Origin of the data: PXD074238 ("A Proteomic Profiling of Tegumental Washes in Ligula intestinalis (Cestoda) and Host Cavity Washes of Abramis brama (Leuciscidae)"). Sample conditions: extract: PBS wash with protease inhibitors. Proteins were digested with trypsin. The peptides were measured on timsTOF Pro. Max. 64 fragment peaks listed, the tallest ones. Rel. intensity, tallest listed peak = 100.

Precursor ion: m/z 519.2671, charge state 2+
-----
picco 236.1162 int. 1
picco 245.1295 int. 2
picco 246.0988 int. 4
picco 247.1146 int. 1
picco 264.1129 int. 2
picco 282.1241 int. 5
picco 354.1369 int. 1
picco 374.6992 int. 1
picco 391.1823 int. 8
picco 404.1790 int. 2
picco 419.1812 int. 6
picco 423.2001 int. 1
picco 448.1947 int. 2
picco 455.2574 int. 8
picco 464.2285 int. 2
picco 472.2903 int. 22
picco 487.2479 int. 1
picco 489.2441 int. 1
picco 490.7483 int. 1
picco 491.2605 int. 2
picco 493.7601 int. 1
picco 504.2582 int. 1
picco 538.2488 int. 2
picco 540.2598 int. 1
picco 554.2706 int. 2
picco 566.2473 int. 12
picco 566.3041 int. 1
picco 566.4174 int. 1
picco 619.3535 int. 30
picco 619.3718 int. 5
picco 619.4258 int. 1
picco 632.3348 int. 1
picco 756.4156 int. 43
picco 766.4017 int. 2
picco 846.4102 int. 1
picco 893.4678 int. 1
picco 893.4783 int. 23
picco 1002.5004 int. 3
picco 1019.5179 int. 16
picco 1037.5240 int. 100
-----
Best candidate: GSHHFPISR
Estimated confidence: confident
Other candidates: none close
Mods: none
Chemical formula: C46H68N16O12
Calculated mass: 1036.5203 Da
Error: -0.6 ppm
Specificity: one end was not made by the enzyme
Fragment assignments:
y4	472.2903
y5 +F	619.3535
y6 +H	756.4156
y7 +H	893.4783
y8 2+ +S	490.7483
b3 +GSH	282.1241
b4 +H	419.1812
b5 +F	566.2473
y4-NH3	455.2574
b3-H2O	264.1129
b8-H2O 2+	423.2001
a4	391.1823
precursor	1037.5240
FP internal	245.1295